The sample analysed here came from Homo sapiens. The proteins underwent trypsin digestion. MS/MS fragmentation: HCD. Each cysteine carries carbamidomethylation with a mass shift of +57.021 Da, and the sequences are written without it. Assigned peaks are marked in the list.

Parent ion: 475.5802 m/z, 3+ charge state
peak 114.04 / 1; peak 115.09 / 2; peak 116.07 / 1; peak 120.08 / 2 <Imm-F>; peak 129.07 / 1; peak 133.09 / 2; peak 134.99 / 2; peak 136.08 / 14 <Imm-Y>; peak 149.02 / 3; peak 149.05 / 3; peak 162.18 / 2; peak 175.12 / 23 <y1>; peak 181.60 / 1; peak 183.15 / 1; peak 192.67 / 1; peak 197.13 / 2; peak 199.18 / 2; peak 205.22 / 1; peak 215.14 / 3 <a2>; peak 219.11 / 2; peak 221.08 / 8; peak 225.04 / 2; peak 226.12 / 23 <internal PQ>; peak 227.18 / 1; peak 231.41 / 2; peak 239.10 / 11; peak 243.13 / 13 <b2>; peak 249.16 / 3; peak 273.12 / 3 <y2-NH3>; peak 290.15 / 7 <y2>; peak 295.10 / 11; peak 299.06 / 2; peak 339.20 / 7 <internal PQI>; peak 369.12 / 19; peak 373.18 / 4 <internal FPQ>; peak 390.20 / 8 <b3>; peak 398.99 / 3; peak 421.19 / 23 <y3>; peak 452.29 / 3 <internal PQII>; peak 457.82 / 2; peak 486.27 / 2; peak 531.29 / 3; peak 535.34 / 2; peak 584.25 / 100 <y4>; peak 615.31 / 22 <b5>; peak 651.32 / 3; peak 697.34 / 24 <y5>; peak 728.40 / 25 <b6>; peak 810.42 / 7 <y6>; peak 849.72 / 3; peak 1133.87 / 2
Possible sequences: {"LEFPQIIYMDR": "almost certain, 99%"}
Mods: none
Theoretical neutral mass: 1423.7170 Da
Bonds covered: 8 of 10
Protein: Ubiquitin carboxyl-terminal hydrolase 28 (USP28, Q96RU2)
Measured neutral mass: 1423.719 Da
Order not fixed by the main ion series: L1-E2, P4-Q5